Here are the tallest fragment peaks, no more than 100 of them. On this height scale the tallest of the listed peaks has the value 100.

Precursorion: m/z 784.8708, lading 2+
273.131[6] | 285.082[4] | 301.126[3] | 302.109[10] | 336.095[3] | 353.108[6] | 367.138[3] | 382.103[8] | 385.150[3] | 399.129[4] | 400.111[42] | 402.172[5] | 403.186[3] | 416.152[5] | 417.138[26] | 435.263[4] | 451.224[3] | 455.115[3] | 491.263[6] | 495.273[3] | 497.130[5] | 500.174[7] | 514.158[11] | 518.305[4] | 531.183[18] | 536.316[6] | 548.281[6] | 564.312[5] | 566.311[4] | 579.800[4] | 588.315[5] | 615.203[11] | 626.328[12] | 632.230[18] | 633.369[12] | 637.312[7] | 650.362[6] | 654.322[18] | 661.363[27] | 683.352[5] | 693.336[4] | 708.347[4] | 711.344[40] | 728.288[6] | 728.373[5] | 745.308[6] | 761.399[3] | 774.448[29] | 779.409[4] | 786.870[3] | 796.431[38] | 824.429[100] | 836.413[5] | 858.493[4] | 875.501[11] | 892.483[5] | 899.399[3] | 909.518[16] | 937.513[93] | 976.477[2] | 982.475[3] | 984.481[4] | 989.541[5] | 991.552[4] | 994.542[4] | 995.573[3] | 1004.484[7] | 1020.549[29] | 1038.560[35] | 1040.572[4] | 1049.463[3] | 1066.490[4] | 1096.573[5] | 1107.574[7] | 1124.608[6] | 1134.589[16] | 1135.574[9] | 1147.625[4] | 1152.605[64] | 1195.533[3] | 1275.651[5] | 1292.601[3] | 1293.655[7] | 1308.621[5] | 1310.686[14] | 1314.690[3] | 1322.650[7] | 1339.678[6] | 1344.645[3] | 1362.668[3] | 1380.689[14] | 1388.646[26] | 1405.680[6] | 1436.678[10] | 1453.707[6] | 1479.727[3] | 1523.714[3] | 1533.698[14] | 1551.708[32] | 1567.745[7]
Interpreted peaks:
* 548.281 = y4
* 711.344 = y5 +Y
* 824.429 = y6 +L
* 937.513 = y7 +L
* 1453.707 = y11
* 632.230 = b5
* 745.308 = b6 +L
* 693.336 = y5-H2O
* 1436.678 = y11-NH3
Call: DDTHYLLYIYD(-h2o)R [35%]; or anything else [65%]
Precursor neutral mass: 1567.727 Da

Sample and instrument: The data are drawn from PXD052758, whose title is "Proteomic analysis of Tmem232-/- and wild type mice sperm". The sample material stems from Mus musculus. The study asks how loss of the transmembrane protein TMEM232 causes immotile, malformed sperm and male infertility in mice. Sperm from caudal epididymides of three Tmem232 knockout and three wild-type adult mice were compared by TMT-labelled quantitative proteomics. Sample details: material: sperm from caudal epididymis; time: 8 weeks old; multiplexed genotypes: Tmem232 knockout and wild type. enzyme=trypsin. The measurements were made on timsTOF Pro. The software merged each recognised isotope cluster into one peak at charge 1.